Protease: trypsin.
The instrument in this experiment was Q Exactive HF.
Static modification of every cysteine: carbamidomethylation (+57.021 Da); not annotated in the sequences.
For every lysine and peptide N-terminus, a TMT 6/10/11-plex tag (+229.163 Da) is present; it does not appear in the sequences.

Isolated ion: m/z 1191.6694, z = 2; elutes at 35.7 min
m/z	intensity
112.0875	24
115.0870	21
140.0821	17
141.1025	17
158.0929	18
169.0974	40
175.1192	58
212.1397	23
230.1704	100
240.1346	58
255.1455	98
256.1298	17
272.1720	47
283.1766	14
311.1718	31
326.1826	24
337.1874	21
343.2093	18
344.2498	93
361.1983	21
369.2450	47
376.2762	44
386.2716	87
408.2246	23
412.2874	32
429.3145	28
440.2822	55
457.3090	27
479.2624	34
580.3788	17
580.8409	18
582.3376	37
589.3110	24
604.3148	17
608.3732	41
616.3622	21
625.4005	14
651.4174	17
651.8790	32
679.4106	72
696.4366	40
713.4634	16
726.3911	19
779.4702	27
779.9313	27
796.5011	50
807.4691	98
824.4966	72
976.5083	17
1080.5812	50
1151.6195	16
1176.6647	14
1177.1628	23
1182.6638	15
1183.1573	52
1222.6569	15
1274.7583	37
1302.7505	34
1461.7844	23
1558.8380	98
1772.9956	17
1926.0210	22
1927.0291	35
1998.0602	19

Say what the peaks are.
175.1192 is y1 +R | 272.1720 is y2 +P | 343.2093 is y3 +A | 582.3376 is y6 +PAA | 726.3911 is y8 +GS | 1080.5812 is y12 | 1151.6195 is y13 +A | 1222.6569 is y14 +A | 1461.7844 is y17 +PAA | 1558.8380 is y18 +P | 1926.0210 is y22 | 386.2716 is b1 +R | 457.3090 is b2 +A | 625.4005 is b4 +PA | 696.4366 is b5 +A | 824.4966 is b6 +Q | 1302.7505 is b12 | 651.8790 is b12^2+ | 158.0929 is y1-NH3 | 255.1455 is y2-NH3 | 326.1826 is y3-NH3 | 440.2822 is b2-NH3 | 608.3732 is b4-NH3 | 679.4106 is b5-NH3 | 807.4691 is b6-NH3 | 429.3145 is a2 | 796.5011 is a6 | 1274.7583 is a12 | 1182.6638 is prec-H2O^2+ | 1183.1573 is prec-NH3^2+ | 141.1025 is int. AP-CO | 169.0974 is int. AP | 240.1346 is int. APA | 256.1298 is int. APS | 311.1718 is int. APAA | 337.1874 is int. PPAA | 408.2246 is int. PPAAA | 479.2624 is int. PPAAAA | 112.0875 is imm(R-NH3) | 230.1704 is cleaved tag | 1927.0291 is y22 13C

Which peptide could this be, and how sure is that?
RAPAAQPPAAAAPSAVGSPAAAPR - 99%

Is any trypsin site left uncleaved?
The count is 1, after R1.